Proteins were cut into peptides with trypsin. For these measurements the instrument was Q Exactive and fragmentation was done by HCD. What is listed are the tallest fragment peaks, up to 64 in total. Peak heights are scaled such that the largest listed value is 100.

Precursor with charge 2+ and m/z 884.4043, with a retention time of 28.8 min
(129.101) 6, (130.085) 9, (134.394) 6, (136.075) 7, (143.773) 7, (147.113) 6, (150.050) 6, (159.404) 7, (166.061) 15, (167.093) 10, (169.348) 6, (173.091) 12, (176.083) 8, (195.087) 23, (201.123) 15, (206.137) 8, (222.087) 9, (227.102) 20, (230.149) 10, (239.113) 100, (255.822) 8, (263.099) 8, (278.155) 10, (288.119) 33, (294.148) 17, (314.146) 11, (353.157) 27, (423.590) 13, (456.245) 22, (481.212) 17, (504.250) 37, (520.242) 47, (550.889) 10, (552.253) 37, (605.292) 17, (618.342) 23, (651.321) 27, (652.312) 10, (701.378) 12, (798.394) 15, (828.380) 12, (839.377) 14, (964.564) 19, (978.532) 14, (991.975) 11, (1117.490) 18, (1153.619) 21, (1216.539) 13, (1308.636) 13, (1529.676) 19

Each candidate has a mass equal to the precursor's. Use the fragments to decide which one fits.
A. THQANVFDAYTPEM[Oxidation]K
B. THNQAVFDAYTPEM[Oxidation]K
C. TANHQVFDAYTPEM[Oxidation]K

B, that is, THNQAVFDAYTPEM[Oxidation]K.

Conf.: 99%
What each peak is: 129.101 y(1)-H2O+; 130.085 y(1)-NH3+; 136.075 immonium Y; 147.113 y(1)+; 227.102 internal PE; 230.149 y(2)-CH4SO+; 239.113 b(2)+; 294.148 y(2)+; 314.146 internal NQA; 353.157 b(3)+; 456.245 y(4)-CH4SO+; 481.212 b(4)+; 520.242 y(4)+; 552.253 b(5)+; 651.321 b(6)+; 798.394 b(7)+; 1117.490 y(9)+; 1216.539 y(10)+; 1529.676 y(13)+